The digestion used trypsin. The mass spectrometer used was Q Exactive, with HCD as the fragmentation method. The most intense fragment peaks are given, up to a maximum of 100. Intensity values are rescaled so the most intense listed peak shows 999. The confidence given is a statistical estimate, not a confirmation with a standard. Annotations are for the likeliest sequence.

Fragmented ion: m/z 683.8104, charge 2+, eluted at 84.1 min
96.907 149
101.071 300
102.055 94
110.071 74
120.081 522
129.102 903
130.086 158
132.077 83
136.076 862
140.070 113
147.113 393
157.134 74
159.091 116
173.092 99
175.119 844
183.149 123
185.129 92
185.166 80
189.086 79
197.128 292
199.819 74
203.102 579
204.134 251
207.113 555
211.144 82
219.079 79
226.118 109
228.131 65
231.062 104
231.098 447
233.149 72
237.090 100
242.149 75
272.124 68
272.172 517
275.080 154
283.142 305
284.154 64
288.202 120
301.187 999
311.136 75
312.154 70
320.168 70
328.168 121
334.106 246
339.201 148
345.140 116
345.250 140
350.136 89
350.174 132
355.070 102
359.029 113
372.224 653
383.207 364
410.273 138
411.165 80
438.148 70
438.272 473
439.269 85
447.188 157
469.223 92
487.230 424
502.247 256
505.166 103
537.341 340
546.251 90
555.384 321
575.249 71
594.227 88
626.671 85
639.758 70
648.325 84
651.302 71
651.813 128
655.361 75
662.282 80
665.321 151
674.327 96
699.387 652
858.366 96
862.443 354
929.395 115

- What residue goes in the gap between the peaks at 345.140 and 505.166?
  Delta = 160.026; match: cysteine (C) with carbamidomethylation (residue mass 160.031).

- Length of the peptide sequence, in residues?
  The peptide has 12 residues.

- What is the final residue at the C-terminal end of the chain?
  It is lysine (K).

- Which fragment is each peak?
  immonium E: 102.055
y1-H2O: 129.102
y1-NH3: 130.086
immonium Y: 136.076
y1: 147.113
a2: 203.102
y2: 204.134
APG internal: 226.118
b2: 231.098
y3: 301.187
PMV internal: 328.168
b3: 345.140
y4: 372.224
b4: 505.166
y7: 699.387
y8: 862.443

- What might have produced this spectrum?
  TENC(+57.02)YPMVAPGK
Probability correct: 99%
Lower-ranked matches: n/a